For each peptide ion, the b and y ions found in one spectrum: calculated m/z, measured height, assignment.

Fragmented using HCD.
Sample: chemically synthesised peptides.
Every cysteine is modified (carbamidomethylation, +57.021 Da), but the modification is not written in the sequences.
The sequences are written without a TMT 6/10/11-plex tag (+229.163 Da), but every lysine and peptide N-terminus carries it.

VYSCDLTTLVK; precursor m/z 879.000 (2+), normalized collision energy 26
    329.239 : 90.0 [b(1)]
    376.276 : 100.0 [y(1)]
    475.344 : 49.0 [y(2)]
    492.302 : 42.0 [b(2)]
    579.334 : 18.0 [b(3)]
    588.428 : 26.0 [y(3)]
    689.476 : 29.0 [y(4)]
    714.884 : 2.0 [y(10)^2+]
    739.365 : 11.0 [b(4)]
    790.524 : 28.0 [y(5)]
    854.392 : 89.0 [b(5)]
    903.608 : 66.0 [y(6)]
    967.476 : 26.0 [b(6)]
    1018.635 : 12.0 [y(7)]
    1068.523 : 23.0 [b(7)]
    1169.571 : 18.0 [b(8)]
    1178.665 : 15.0 [y(8)]
    1265.697 : 35.0 [y(9)]
    1282.655 : 22.0 [b(9)]
    1381.724 : 40.0 [b(10)]
    1428.761 : 57.0 [y(10)]

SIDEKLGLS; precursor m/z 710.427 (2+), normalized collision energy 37
    317.202 : 33.0 [b(1)]
    430.286 : 25.0 [b(2)]
    516.310 : 48.0 [b(5)^2+]
    545.313 : 95.0 [b(3)]
    572.853 : 41.0 [b(6)^2+]
    601.363 : 100.0 [b(7)^2+]
    657.905 : 69.0 [b(8)^2+]
    674.356 : 34.0 [b(4)]
    746.497 : 25.0 [y(5)]
    875.540 : 59.0 [y(6)]
    990.567 : 40.0 [y(7)]
    1031.614 : 2.0 [b(5)]
    1103.651 : 19.0 [y(8)]

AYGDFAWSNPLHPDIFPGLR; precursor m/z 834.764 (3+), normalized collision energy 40
    175.119 : 30.0 [y(1)]
    288.203 : 3.0 [y(2)]
    301.207 : 22.0 [b(1)]
    442.277 : 28.0 [y(4)]
    464.271 : 12.0 [b(2)]
    521.292 : 7.0 [b(3)]
    589.346 : 14.0 [y(5)]
    631.356 : 2.0 [y(11)^2+]
    636.319 : 87.0 [b(4)]
    702.430 : 75.0 [y(6)]
    783.387 : 60.0 [b(5)]
    817.457 : 16.0 [y(7)]
    854.425 : 97.0 [b(6)]
    914.509 : 100.0 [y(8)]
    1040.504 : 15.0 [b(7)]
    1051.568 : 20.0 [y(9)]
    1127.536 : 11.0 [b(8)]
    1164.652 : 5.0 [y(10)]
    1241.579 : 23.0 [b(9)]
    1261.705 : 13.0 [y(11)]
    1338.632 : 3.0 [b(10)]
    1462.780 : 3.0 [y(13)]

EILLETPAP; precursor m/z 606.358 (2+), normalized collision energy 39
    116.071 : 85.0 [y(1)]
    187.108 : 14.0 [y(2)]
    284.160 : 25.0 [y(3)]
    359.213 : 30.0 [b(1)]
    385.208 : 3.0 [y(4)]
    472.297 : 48.0 [b(2)]
    585.381 : 100.0 [b(3)]
    698.465 : 74.0 [b(4)]
    827.508 : 87.0 [b(5)]
    928.555 : 42.0 [b(6)]
    1025.608 : 3.0 [b(7)]
    1096.645 : 4.0 [b(8)]

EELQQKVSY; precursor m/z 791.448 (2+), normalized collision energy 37
    182.081 : 2.0 [y(1)]
    269.113 : 3.0 [y(2)]
    359.213 : 54.0 [b(1)]
    488.255 : 91.0 [b(2)]
    601.339 : 52.0 [b(3)]
    607.861 : 100.0 [b(6)^2+]
    657.395 : 42.0 [b(7)^2+]
    700.911 : 22.0 [b(8)^2+]
    725.440 : 30.0 [y(4)]
    729.398 : 54.0 [b(4)]
    853.498 : 21.0 [y(5)]
    857.457 : 43.0 [b(5)]
    981.557 : 15.0 [y(6)]
    1094.641 : 12.0 [y(7)]
    1214.714 : 2.0 [b(6)]
    1223.683 : 13.0 [y(8)]

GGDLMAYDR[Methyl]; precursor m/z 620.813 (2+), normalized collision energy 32
    189.135 : 100.0 [y(1)]
    287.192 : 4.0 [b(1)]
    304.162 : 3.0 [y(2)]
    344.213 : 2.0 [b(2)]
    459.240 : 46.0 [b(3)]
    467.225 : 2.0 [y(3)]
    538.262 : 3.0 [y(4)]
    572.324 : 20.0 [b(4)]
    669.302 : 3.0 [y(5)]
    703.365 : 23.0 [b(5)]
    774.402 : 31.0 [b(6)]
    782.387 : 29.0 [y(6)]
    937.465 : 10.0 [b(7)]
    1052.492 : 42.0 [b(8)]

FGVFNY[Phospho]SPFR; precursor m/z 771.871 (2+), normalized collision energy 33
    175.119 : 100.0 [y(1)]
    322.187 : 9.0 [y(2)]
    377.239 : 80.0 [b(1)]
    419.240 : 42.0 [y(3)]
    434.260 : 52.0 [b(2)]
    506.272 : 15.0 [y(4)]
    533.328 : 82.0 [b(3)]
    680.397 : 38.0 [b(4)]
    749.302 : 10.0 [y(5)]
    794.440 : 35.0 [b(5)]
    863.345 : 25.0 [y(6)]
    1010.413 : 55.0 [y(7)]
    1037.469 : 22.0 [b(6)]
    1109.482 : 14.0 [y(8)]
    1124.502 : 50.0 [b(7)]
    1166.503 : 61.0 [y(9)]
    1368.623 : 31.0 [b(9)]

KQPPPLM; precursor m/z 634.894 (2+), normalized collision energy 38
    150.058 : 9.8 [y(1)]
    263.142 : 4.9 [y(2)]
    360.195 : 26.8 [y(3)]
    455.300 : 46.3 [b(4)^2+]
    457.248 : 100.0 [y(4)]
    503.826 : 9.8 [b(5)^2+]
    554.301 : 61.0 [y(5)]
    560.368 : 31.7 [b(6)^2+]
    587.428 : 68.3 [b(1)]
    715.487 : 65.9 [b(2)]
    812.539 : 2.4 [b(3)]

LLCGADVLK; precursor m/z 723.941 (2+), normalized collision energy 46
    343.254 : 100.0 [b(1)]
    376.276 : 49.0 [y(1)]
    456.338 : 31.0 [b(2)]
    489.360 : 28.0 [y(2)]
    588.428 : 14.0 [y(3)]
    616.369 : 14.0 [b(3)]
    673.390 : 11.0 [b(4)]
    703.455 : 6.0 [y(4)]
    744.428 : 6.0 [b(5)]
    774.492 : 2.0 [y(5)]
    831.514 : 5.0 [y(6)]
    859.455 : 49.0 [b(6)]
    958.523 : 6.0 [b(7)]
    991.544 : 3.0 [y(7)]
    1071.607 : 1.0 [b(8)]
    1104.628 : 2.0 [y(8)]

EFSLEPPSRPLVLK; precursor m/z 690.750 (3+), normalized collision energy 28
    359.213 : 5.0 [b(1)]
    376.276 : 3.0 [y(1)]
    399.786 : 2.0 [y(5)^2+]
    489.360 : 2.0 [y(2)]
    506.281 : 2.0 [b(2)]
    588.428 : 1.0 [y(3)]
    593.313 : 2.0 [b(3)]
    618.406 : 100.0 [y(9)^2+]
    636.843 : 10.0 [b(9)^2+]
    706.397 : 2.0 [b(4)]
    782.985 : 1.0 [y(12)^2+]
    798.565 : 3.0 [y(5)]
    835.440 : 14.0 [b(5)]
    856.519 : 2.0 [y(13)^2+]